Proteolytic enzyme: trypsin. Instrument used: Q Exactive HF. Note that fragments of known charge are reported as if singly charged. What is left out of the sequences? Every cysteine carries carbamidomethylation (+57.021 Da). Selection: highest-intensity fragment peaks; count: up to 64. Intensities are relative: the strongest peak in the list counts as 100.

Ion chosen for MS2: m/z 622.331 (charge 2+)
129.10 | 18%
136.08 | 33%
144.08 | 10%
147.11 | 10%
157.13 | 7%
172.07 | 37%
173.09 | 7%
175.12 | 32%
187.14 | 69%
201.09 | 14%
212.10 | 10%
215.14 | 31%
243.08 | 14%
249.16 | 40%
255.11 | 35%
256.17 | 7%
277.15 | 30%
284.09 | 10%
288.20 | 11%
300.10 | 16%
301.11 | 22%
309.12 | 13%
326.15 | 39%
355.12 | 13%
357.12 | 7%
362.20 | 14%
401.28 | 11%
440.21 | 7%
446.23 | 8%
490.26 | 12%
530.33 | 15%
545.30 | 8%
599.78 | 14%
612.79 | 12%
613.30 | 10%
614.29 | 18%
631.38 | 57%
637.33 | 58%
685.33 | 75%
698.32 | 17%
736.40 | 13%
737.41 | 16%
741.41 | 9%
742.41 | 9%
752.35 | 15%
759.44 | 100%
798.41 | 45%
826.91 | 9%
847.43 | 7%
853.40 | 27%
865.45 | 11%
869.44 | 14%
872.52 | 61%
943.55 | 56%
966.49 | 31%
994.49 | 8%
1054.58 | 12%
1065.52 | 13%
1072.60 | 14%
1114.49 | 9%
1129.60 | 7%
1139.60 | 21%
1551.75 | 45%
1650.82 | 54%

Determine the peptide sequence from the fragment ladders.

The precursor is at m/z 622.331, its charge is 2+, and its neutral mass is 1242.647 Da.

Stepping through the y ions from the C-terminus, beginning from water plus a proton (19.018):
y1 175.12: +156.10 = R
y2 288.20: +113.08 = L/I
y3 401.28: +113.08 = L/I
y4 530.33: +129.05 = E
y5 631.38: +101.05 = T
y6 759.44: +128.06 = Q
y7 872.52: +113.08 = L/I
y8 943.55: +71.03 = A
y9 1072.60: +129.05 = possibly E
Final y -> MH+: 171.05 = possibly G + N (order not shown)

The b series goes from the N-terminus, and its starting value is a proton (1.007):
b2 172.07: +171.06 = possibly G + N (order not shown)
b3 301.11: +129.04 = possibly E
b 613.30: +312.19 = possibly R + R

Reading, N- to C-terminus: [gap 171.06][gap 129.04]ALQTELLR (unresolved stretches are given as masses). L is written for L/I.

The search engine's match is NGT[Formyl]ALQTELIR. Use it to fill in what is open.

NG accounts for the 171.06 gap (calc. 171.064).
T[Formyl] accounts for the 129.04 gap (calc. 129.043).
The whole peptide comes to 1242.657 Da, against 1242.647 measured.

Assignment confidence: 0.90
Ion assignments: 175.12 y(1) | 288.20 y(2) | 401.28 y(3) | 530.33 y(4) | 631.38 y(5) | 759.44 y(6) | 872.52 y(7) | 943.55 y(8) | 1072.60 y(9) | 172.07 b(2) | 301.11 b(3) | 613.30 b(6) | 742.41 y(6)-NH3 | 1054.58 y(9)-H2O | 284.09 b(3)-NH3 | 355.12 b(4)-NH3 | 144.08 a(2)